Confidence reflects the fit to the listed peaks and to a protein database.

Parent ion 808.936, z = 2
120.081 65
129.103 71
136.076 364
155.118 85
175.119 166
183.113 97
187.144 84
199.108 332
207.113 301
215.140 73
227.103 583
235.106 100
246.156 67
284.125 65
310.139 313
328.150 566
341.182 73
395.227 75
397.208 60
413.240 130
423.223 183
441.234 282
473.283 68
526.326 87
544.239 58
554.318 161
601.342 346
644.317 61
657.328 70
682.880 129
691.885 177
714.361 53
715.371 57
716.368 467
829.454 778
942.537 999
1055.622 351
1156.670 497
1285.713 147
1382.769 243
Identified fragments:
| m/z | ion |
|---|---|
| 175.119 | y1 +R |
| 246.156 | y2 +A |
| 473.283 | y4 +NL |
| 601.342 | y5 +Q |
| 716.368 | y6 +D |
| 829.454 | y7 +I |
| 942.537 | y8 +I |
| 1055.622 | y9 +I |
| 1156.670 | y10 +T |
| 1285.713 | y11 +E |
| 1382.769 | y12 +P |
| 691.885 | y12^2 |
| 235.106 | b2 +AY |
| 682.880 | y12-H2O^2 |
| 544.239 | b5-H2O |
| 657.328 | b6-H2O |
| 207.113 | a2 |
| 187.144 | int(TI-CO) |
| 199.108 | int(PE-CO) |
| 215.140 | int(TI) |
| 227.103 | int(PE) |
| 310.139 | int(PET-H2O) |
| 328.150 | int(PET) |
| 441.234 | int(PETI) |
| 554.318 | int(PETII) |
| 136.076 | immonium Y |
Putative IDs:
1) AYPETIIIDQNLAR, probability 99%
Calculated monoisotopic mass: 1615.8570 Da
Protein: UvrABC system protein A (snorO, Q1D8L1)
Protein positions: 498-511
Organism: Myxococcus xanthus
Observed mass: 1615.857 Da
Residues the ladder does not order: A1-Y2, N11-L12

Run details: The specimen is from Myxococcus xanthus DK 1622. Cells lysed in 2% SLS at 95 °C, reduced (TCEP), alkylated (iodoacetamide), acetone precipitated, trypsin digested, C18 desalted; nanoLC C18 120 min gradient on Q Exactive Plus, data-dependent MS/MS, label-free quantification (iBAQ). Recorded for this sample: strain: DK1622 derivative. The proteins underwent trypsin digestion.